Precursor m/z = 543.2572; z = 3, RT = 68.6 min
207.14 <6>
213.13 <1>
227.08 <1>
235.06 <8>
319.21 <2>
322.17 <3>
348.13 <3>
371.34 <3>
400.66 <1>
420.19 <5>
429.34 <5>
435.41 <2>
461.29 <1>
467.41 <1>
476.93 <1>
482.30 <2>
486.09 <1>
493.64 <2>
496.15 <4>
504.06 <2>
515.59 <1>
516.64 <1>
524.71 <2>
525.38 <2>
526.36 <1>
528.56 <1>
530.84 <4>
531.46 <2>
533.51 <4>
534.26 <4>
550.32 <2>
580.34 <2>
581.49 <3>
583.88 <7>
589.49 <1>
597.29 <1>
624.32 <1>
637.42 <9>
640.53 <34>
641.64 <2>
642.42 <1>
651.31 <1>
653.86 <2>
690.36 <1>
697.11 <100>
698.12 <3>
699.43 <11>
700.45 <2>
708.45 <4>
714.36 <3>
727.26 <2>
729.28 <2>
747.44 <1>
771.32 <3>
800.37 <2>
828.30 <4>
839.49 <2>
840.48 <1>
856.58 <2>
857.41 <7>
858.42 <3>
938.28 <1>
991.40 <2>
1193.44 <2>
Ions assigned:
  322.17 y2 +FR
  637.42 y5 +SDL
  319.21 y5 2+
  857.41 y7 +GY
  429.34 y7 2+
  708.45 y13 2+
  771.32 b8
  828.30 b9 +G
  991.40 b10 +Y
  1193.44 b12 +SD
  727.26 b14 2+ +LF
  420.19 y7-H2O 2+
  699.43 y13-H2O 2+
  530.84 b11-H2O 2+
  858.42 y7 13C
Likeliest peptide: VIGEDGAEGYSDLFR (very high, 99%)
PTMs: none; Chemical formula: C71H106N18O26; Calculated mass: 1626.7526 Da; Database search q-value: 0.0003; Protein: Kinesin-like protein KIF21B (Kif21b, F1M5N7); Position in protein: 409-423; Species: Rattus norvegicus

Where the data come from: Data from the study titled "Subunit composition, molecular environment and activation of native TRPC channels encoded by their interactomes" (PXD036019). Species in the dataset: Mus musculus and Rattus norvegicus. Sample conditions: material: brain plasma membrane-enriched fraction; extract: solubilised in ComplexioLyte CL-91. Cleavage enzyme: trypsin. Expect fragment mass errors of up to 0.5 m/z.